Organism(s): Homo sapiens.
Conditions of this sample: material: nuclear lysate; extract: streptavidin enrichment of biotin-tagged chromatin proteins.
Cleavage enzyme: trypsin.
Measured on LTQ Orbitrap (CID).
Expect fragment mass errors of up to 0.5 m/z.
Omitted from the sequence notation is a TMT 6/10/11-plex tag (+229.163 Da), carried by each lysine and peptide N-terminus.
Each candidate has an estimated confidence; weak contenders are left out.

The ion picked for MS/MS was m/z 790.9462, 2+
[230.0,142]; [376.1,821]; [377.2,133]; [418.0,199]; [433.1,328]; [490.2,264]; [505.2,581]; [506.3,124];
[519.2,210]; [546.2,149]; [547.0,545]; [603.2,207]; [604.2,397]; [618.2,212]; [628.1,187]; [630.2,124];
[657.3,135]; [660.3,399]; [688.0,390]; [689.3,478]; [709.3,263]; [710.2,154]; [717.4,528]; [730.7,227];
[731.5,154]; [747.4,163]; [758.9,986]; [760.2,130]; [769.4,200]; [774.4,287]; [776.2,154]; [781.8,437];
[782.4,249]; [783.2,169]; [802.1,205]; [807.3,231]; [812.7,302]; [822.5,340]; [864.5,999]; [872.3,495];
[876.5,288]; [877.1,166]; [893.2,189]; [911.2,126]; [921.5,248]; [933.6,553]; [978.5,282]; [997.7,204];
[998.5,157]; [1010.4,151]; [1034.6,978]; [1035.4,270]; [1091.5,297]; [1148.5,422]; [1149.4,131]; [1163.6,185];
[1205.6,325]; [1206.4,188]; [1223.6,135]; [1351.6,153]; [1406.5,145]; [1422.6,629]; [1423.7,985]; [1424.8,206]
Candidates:
#1 GMEGIGFGINK [99%]
Molecular formula: C65[13C]8H119N15[15N]2O19S
Intensity explained: 40%
Bonds covered: 9 of 10
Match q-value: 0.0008
Protein: Heterogeneous nuclear ribonucleoprotein M (HNRNPM, P52272)
Position in protein: 335-345
Organism: Homo sapiens
Stretches of unproven order: G1-M2
Peak identities: 376.1 = y1 +K | 490.2 = y2 +N | 603.2 = y3 +I | 660.3 = y4 +G | 864.5 = y6 +GF | 433.1 = y6^2 | 1034.6 = y8 +GI | 1163.6 = y9 +E | 418.0 = b2 +GM | 604.2 = b4 +EG | 717.4 = b5 +I | 774.4 = b6 +G | 921.5 = b7 +F | 978.5 = b8 +G | 1091.5 = b9 +I | 1205.6 = b10 +N | 519.2 = a3 | 781.8 = parent-H2O^2 | 377.2 = y1 13C | 1035.4 = y8 13C | 1206.4 = b10 13C